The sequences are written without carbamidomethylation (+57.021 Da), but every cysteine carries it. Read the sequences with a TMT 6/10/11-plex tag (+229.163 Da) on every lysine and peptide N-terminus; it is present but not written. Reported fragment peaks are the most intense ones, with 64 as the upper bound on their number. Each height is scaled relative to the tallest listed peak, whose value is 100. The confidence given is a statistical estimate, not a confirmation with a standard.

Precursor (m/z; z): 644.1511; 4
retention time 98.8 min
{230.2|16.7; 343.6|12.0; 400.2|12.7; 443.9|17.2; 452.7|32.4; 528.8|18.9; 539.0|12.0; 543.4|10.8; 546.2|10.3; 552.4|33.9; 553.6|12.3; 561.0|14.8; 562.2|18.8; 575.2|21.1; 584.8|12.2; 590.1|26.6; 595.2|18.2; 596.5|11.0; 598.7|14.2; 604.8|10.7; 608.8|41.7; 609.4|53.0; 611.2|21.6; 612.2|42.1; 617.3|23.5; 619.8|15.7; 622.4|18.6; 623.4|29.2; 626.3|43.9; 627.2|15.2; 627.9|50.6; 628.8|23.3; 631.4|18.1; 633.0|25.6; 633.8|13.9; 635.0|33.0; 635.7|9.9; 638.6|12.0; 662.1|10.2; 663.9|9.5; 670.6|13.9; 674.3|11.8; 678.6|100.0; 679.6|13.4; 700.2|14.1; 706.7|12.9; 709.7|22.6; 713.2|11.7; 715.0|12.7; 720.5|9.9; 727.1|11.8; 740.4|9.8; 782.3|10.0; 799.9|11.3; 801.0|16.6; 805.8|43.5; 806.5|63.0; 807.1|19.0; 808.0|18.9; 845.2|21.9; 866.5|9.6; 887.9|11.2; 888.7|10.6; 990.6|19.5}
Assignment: KVLSPTAAKPSPFEGK (confidence 0.95)
Mods: only the fixed ones
Elemental formula: C108[13C]16H205N23[15N]4O30
Mass error: -0.4 ppm
Explained intensity: 9%
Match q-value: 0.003
Protein: Serine/threonine-protein phosphatase 1 regulatory subunit 10 (PPP1R10, Q96QC0)
Organism: Homo sapiens
Stretches of unproven order: K1-S4, P5-K9, P10-S11, P12-F13, E14-K16
Fragment ions: 806.5 [y5]; 990.6 [y7]; 562.2 [y3]; 443.9 [b4²⁺]

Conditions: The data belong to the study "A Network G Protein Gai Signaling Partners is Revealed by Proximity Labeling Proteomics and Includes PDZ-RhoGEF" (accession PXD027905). organism=Homo sapiens. Digestion protease: trypsin. The fragmentation method was CID, and the measurements were made on Orbitrap Fusion. Expect fragment mass errors of up to 0.5 m/z.